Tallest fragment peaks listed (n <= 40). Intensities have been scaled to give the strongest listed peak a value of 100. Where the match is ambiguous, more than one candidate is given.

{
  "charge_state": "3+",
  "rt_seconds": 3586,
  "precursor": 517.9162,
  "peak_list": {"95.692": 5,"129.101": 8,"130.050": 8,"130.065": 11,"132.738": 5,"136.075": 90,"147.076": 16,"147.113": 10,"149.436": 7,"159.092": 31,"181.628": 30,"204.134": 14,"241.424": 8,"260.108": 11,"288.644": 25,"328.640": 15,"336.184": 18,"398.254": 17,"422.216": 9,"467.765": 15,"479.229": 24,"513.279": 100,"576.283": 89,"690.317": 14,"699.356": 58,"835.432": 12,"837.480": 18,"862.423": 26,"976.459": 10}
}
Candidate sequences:
1. RLQDWYNPGSMGK: very strong
Formula: C68H102N20O20S; Precursor mass error: -2.1 ppm; Matched intensity: 71%; Bond coverage: 8 of 12; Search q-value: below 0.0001; Protein: Photosystem I chlorophyll a/b-binding protein 3-1, chloroplastic (LHCA3, Q9SY97); Location: 170-182; Organism: Arabidopsis thaliana; Observed mass: 1550.727 Da
Fragment assignments:
y1 147.11
y2 204.13
y5 479.23
y6 576.28
y6++ 288.64
b3 398.25
b4 513.28
b5 699.36
b6 862.42
b7 976.46
y1-H2O 129.10
immonium Y 136.08
immonium W 159.09

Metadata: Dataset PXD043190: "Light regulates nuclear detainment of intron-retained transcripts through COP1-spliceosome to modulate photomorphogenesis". The sample material stems from Arabidopsis thaliana. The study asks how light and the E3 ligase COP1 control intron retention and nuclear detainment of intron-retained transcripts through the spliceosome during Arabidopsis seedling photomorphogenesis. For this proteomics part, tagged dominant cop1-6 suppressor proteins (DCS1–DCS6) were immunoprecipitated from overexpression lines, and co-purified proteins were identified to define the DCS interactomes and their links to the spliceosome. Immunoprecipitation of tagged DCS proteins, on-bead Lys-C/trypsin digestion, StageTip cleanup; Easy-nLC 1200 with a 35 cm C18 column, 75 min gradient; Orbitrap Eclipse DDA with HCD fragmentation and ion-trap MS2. Recorded for this sample: genotype: DCS2 overexpression (YFP tag); treatment: immunoprecipitation bait DCS2 (YFP tag). Protein cleavage by trypsin. These are HCD spectra.